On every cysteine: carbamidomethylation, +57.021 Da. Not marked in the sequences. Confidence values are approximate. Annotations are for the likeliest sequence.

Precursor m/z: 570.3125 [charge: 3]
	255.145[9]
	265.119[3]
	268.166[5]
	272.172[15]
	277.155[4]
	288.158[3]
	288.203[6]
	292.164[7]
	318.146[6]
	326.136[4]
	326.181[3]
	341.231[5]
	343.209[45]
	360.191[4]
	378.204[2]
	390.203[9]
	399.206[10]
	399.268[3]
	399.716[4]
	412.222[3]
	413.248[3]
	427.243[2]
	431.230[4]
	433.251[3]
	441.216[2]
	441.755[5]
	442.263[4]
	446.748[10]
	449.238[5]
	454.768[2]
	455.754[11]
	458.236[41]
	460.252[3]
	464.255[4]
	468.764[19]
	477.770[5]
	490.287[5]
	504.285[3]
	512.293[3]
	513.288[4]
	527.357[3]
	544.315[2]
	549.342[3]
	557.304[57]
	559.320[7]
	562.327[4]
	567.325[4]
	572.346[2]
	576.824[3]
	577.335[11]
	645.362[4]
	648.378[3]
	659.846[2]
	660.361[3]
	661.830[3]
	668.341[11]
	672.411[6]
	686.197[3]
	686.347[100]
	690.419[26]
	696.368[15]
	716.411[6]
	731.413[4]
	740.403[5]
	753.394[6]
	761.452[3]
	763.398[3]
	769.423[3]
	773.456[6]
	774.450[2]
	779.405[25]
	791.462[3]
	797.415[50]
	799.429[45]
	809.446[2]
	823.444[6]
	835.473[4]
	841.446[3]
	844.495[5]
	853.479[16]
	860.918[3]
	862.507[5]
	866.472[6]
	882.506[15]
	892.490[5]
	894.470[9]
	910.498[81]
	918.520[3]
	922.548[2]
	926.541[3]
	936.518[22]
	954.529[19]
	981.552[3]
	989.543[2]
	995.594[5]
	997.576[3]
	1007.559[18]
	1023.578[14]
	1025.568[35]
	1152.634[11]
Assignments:
ion	m/z
y2-NH3	255.145
y2	272.172
y3-NH3	326.181
b3	341.231
y3	343.209
b7-H2O++	390.203
b8-H2O++	446.748
b8++	455.754
y4	458.236
b9++	512.293
y5	557.304
b5	567.325
y6-H2O	668.341
y6	686.347
b6	696.368
a7	769.423
b7-H2O	779.405
b7	797.415
y7	799.429
a8	882.506
b8-H2O	892.490
b8	910.498
a9	995.594
b9	1023.578
b10	1152.634
Interpretation: ALRPEETLIEVDAPR (99%)
Calculated mass: 1707.9155 Da
Precursor error: +0.1 ppm
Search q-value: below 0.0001
Protein's organism: Myxococcus xanthus
Measured neutral mass: 1707.916 Da

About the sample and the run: The sample was obtained from Myxococcus xanthus DK 1622. Sample conditions: strain: DK1622 background; material: cells. Enzyme used for proteolysis: trypsin. Acquisition: HCD on Orbitrap Exploris 480.